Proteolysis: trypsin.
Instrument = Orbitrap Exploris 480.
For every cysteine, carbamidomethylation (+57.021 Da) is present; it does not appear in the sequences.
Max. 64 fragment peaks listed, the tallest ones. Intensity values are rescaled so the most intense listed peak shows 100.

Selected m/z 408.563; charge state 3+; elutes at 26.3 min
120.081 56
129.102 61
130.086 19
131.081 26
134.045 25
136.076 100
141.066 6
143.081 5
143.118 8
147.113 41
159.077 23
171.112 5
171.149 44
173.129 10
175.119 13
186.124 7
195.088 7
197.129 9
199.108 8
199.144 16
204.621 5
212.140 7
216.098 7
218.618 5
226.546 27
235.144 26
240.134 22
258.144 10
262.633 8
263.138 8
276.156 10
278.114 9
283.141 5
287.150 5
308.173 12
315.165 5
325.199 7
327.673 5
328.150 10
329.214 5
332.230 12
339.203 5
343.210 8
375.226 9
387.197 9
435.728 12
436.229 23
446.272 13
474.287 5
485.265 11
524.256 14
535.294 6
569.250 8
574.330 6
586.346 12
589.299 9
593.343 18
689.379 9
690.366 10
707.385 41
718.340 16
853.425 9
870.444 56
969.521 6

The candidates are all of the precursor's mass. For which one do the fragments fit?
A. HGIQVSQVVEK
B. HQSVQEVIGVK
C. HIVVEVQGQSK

(A)

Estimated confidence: very strong
What each peak is:
y(1)-18: 129.102
y(1): 147.113
b(4): 436.229
y(1)-17: 130.086
b(3): 308.173
y(2)-18: 258.144
y(2): 276.156
y(3): 375.226
y(6): 689.379
b(2): 195.088
b(5): 535.294
b(4)(2+): 218.618
y(4): 474.287
Another precursor seems to contribute: GTVVYNFNGKK, 3+, precursor 409.56. Ions: b(2) 159.077, y(3) 332.230, y(4) 446.272, y(5) 593.343, y(6) 707.385, y(7) 870.444, y(8) 969.521